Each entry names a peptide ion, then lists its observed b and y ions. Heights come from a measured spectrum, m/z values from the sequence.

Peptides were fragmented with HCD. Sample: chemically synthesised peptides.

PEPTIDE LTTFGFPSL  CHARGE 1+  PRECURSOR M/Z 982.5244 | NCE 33
132.102 | 1% (y1)
215.139 | 6% (b2)
219.134 | 11% (y2)
316.187 | 100% (y3)
463.255 | 17% (y4)
520.277 | 8% (y5)
667.345 | 7% (y6)
764.398 | 1% (b7)

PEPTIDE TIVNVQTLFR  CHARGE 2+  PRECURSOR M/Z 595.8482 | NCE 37
175.119 | 12% (y1)
215.139 | 54% (b2)
314.207 | 4% (b3)
322.187 | 7% (y2)
428.250 | 3% (b4)
435.271 | 5% (y3)
527.319 | 1% (b5)
536.319 | 19% (y4)
664.378 | 38% (y5)
763.446 | 27% (y6)
877.489 | 68% (y7)
976.557 | 100% (y8)
1089.641 | 1% (y9)

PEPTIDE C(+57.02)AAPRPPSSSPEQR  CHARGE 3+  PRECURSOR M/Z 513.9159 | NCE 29
175.119 | 2% (y1)
232.075 | 21% (b2)
265.140 | 5% (y4^2)
303.112 | 18% (b3)
303.178 | 10% (y2)
308.656 | 1% (y5^2)
327.163 | 1% (b6^2)
432.220 | 1% (y3)
462.721 | 1% (b9^2)
492.741 | 4% (y9^2)
529.273 | 8% (y4)
556.266 | 1% (b5)
570.791 | 3% (y10^2)
616.305 | 2% (y5)
619.318 | 85% (y11^2)
654.836 | 100% (y12^2)
690.355 | 36% (y13^2)
703.337 | 3% (y6)
790.369 | 2% (y7)
837.404 | 1% (b8)
887.422 | 1% (y8)
924.436 | 1% (b9)
984.474 | 7% (y9)
1011.468 | 1% (b10)

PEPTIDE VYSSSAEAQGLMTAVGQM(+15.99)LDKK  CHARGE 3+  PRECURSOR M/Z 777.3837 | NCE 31
147.113 | 44% (y1)
263.139 | 41% (b2)
275.208 | 22% (y2)
350.171 | 10% (b3)
619.318 | 11% (y11^2)
704.370 | 13% (y13^2)
768.400 | 57% (y14^2)
803.918 | 22% (y15^2)
835.434 | 24% (y7)
868.440 | 27% (y16^2)
903.958 | 16% (y17^2)
934.503 | 20% (y8)
947.474 | 22% (y18^2)
990.990 | 29% (y19^2)
1005.540 | 17% (y9)
1034.506 | 100% (y20^2)
1106.587 | 19% (y10)
1116.038 | 17% (y21^2)
1237.628 | 22% (y11)
1407.733 | 14% (y13)

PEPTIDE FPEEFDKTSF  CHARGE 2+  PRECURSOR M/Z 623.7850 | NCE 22
166.086 | 9% (y1)
245.128 | 12% (b2)
253.118 | 15% (y2)
354.166 | 3% (y3)
372.682 | 1% (y6^2)
374.171 | 7% (b3)
482.261 | 4% (y4)
497.729 | 3% (b8^2)
501.724 | 2% (y8^2)
503.214 | 7% (b4)
541.245 | 20% (b9^2)
550.251 | 100% (y9^2)
597.288 | 6% (y5)
650.282 | 4% (b5)
744.356 | 12% (y6)
765.309 | 4% (b6)
873.399 | 11% (y7)
893.404 | 7% (b7)
994.452 | 7% (b8)
1002.441 | 21% (y8)
1081.484 | 5% (b9)
1099.494 | 7% (y9)

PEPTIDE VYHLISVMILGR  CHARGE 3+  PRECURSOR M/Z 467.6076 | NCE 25
173.116 | 2% (y3^2)
175.119 | 9% (y1)
229.658 | 8% (y4^2)
232.140 | 34% (y2)
295.178 | 11% (y5^2)
345.224 | 95% (y3)
357.203 | 2% (b6^2)
400.198 | 10% (b3)
406.737 | 1% (b7^2)
458.309 | 100% (y4)
513.282 | 14% (b4)
528.799 | 2% (b9^2)
589.349 | 70% (y5)
626.366 | 18% (b5)
651.374 | 3% (y11^2)
688.417 | 5% (y6)
713.398 | 27% (b6)
775.449 | 5% (y7)
812.466 | 18% (b7)
943.507 | 28% (b8)
1056.591 | 2% (b9)

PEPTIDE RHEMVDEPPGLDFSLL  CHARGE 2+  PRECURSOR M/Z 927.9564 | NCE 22
132.102 | 1% (y1)
245.186 | 8% (y2)
294.167 | 6% (b2)
332.218 | 4% (y3)
423.210 | 5% (b3)
479.286 | 3% (y4)
497.724 | 4% (b8^2)
554.250 | 6% (b4)
574.761 | 10% (b10^2)
594.313 | 1% (y5)
631.303 | 12% (b11^2)
653.319 | 11% (b5)
688.817 | 54% (b12^2)
762.351 | 33% (b13^2)
768.346 | 27% (b6)
805.867 | 61% (b14^2)
861.472 | 11% (y8)
862.409 | 29% (b15^2)
897.388 | 100% (b7)
958.524 | 64% (y9)
994.441 | 14% (b8)
1087.567 | 7% (y10)
1091.494 | 3% (b9)
1148.515 | 4% (b10)
1202.594 | 2% (y11)
1261.599 | 16% (b11)
1301.662 | 2% (y12)
1376.626 | 14% (b12)
1523.695 | 6% (b13)
1610.727 | 5% (b14)
1723.811 | 2% (b15)

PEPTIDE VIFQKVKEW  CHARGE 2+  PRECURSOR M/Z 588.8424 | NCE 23
205.097 | 17% (y1)
213.160 | 35% (b2)
334.140 | 11% (y2)
360.228 | 7% (b3)
462.235 | 14% (y3)
482.766 | 100% (y7^2)
486.797 | 31% (b8^2)
488.287 | 5% (b4)
539.308 | 23% (y8^2)
561.303 | 13% (y4)
616.382 | 5% (b5)
689.398 | 15% (y5)
715.450 | 15% (b6)
817.457 | 13% (y6)
843.545 | 15% (b7)
964.525 | 64% (y7)
972.588 | 16% (b8)
1077.609 | 2% (y8)

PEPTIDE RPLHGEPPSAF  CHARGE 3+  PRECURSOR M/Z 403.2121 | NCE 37
166.086 | 100% (y1)
237.123 | 9% (y2)
252.656 | 19% (b4^2)
254.161 | 10% (b2)
281.166 | 18% (b5^2)
345.688 | 28% (b6^2)
367.245 | 23% (b3)
394.214 | 69% (b7^2)
504.304 | 43% (b4)
561.326 | 14% (b5)
690.368 | 67% (b6)
787.421 | 3% (b7)

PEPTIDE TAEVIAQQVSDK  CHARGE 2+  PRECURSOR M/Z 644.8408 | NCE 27
147.113 | 18% (y1)
173.092 | 51% (b2)
262.140 | 6% (y2)
302.135 | 78% (b3)
349.172 | 23% (y3)
401.203 | 53% (b4)
444.743 | 8% (y8^2)
448.240 | 14% (y4)
514.287 | 15% (b5)
558.798 | 5% (y10^2)
576.299 | 14% (y5)
585.324 | 6% (b6)
704.357 | 28% (y6)
775.394 | 93% (y7)
888.479 | 100% (y8)
987.547 | 33% (y9)
1116.589 | 21% (y10)

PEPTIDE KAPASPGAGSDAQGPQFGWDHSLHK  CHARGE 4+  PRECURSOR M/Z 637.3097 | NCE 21
147.113 | 1% (y1)
200.139 | 8% (b2)
276.661 | 2% (b6^2)
284.172 | 1% (y2)
305.171 | 7% (b7^2)
311.177 | 2% (y5^2)
327.163 | 2% (y8^3)
340.690 | 13% (b8^2)
368.229 | 5% (b4)
369.201 | 10% (b9^2)
412.717 | 11% (b10^2)
451.223 | 4% (y11^3)
455.261 | 23% (b5)
461.730 | 3% (y7^2)
470.230 | 24% (y12^3)
470.230 | 24% (b11^2)
490.241 | 1% (y8^2)
505.749 | 29% (b12^2)
512.916 | 8% (y13^3)
536.595 | 7% (y14^3)
563.775 | 2% (y9^2)
569.778 | 24% (b13^2)
574.938 | 5% (y15^3)
598.289 | 14% (b14^2)
603.948 | 8% (y16^3)
609.336 | 24% (b7)
621.347 | 1% (y5)
622.955 | 14% (y17^3)
627.804 | 1% (y10^2)
646.634 | 6% (y18^3)
676.331 | 29% (y11^2)
680.373 | 21% (b8)
697.993 | 29% (y20^3)
704.841 | 100% (y12^2)
727.003 | 2% (y21^3)
736.374 | 1% (y6)
737.394 | 14% (b9)
768.871 | 46% (y13^2)
783.033 | 6% (y23^3)
800.709 | 2% (b24^3)
804.389 | 33% (y14^2)
806.712 | 2% (y24^3)
824.426 | 6% (b10)
861.903 | 38% (y15^2)
905.419 | 16% (y16^2)
905.929 | 16% (b19^2)
933.930 | 30% (y17^2)
939.453 | 9% (b11)
969.448 | 4% (y18^2)
979.474 | 1% (y8)
997.959 | 6% (y19^2)
1010.490 | 6% (b12)
1046.485 | 1% (y20^2)
1126.543 | 1% (y9)
1138.549 | 2% (b13)
1195.570 | 1% (b14)

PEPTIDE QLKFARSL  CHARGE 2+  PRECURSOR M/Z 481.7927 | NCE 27
132.102 | 4% (y1)
219.134 | 4% (y2)
242.150 | 11% (b2)
361.221 | 25% (y6^2)
372.729 | 2% (b6^2)
375.235 | 8% (y3)
416.245 | 23% (b7^2)
417.763 | 6% (y7^2)
446.272 | 44% (y4)
517.313 | 1% (b4)
593.341 | 100% (y5)
721.436 | 98% (y6)
834.520 | 7% (y7)

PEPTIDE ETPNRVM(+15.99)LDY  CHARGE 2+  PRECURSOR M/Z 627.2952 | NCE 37
182.081 | 100% (y1)
231.098 | 19% (b2)
297.108 | 49% (y2)
512.250 | 6% (y8^2)
598.294 | 20% (b5)
697.363 | 6% (b6)
812.397 | 8% (y6)
844.398 | 14% (b7)
926.440 | 14% (y7)
1023.493 | 51% (y8)
1072.509 | 7% (b9)

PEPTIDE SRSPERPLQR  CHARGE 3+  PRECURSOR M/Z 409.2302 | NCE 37
175.119 | 72% (y1)
244.140 | 25% (b2)
257.161 | 19% (y4^2)
303.178 | 29% (y2)
331.172 | 47% (b3)
357.188 | 37% (b6^2)
416.262 | 24% (y3)
448.259 | 34% (y7^2)
491.775 | 56% (y8^2)
513.314 | 100% (y4)
557.268 | 31% (b5)